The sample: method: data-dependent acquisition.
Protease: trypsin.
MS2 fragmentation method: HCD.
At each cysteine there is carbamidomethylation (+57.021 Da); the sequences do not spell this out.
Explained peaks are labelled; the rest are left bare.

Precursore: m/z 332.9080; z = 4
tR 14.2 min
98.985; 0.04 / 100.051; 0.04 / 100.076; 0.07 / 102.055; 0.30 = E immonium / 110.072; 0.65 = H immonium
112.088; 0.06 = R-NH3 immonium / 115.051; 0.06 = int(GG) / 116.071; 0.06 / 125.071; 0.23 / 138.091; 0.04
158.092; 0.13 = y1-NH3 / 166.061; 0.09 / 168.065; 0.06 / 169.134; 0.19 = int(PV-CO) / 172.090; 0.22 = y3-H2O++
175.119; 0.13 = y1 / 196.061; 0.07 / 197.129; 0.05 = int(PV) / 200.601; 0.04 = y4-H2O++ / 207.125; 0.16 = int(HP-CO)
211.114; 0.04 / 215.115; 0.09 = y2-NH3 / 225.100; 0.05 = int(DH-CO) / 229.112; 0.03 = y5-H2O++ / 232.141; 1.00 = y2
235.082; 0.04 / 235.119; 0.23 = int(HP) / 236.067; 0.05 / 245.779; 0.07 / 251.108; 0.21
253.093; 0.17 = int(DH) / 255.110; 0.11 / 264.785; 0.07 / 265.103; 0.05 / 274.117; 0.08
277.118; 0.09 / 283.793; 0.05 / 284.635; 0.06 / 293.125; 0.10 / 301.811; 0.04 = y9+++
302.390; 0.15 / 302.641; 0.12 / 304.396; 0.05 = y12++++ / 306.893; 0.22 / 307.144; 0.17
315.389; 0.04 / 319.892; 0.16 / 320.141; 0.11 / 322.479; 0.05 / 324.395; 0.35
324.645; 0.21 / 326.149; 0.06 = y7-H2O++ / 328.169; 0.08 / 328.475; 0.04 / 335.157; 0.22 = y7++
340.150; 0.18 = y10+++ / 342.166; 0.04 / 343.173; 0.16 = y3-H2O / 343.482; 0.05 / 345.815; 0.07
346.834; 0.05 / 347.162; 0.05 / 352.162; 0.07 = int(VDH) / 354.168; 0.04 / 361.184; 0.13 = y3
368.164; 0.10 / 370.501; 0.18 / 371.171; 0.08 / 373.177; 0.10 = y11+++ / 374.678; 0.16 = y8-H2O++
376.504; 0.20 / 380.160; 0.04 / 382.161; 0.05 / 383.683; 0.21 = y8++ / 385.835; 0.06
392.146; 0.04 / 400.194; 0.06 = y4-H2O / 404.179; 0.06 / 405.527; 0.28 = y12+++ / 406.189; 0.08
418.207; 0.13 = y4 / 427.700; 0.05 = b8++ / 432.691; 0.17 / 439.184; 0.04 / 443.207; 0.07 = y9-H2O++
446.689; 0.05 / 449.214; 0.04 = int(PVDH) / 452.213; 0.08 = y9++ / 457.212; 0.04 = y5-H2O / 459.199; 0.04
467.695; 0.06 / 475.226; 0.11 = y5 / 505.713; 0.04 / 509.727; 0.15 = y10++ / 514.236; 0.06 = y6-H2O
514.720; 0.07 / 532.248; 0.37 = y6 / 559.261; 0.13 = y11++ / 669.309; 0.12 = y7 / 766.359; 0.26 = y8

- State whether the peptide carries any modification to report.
  None to report.

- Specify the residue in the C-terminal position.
  Arginine (R)

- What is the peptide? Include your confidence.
  NPVDHPHGGGEGR - 0.99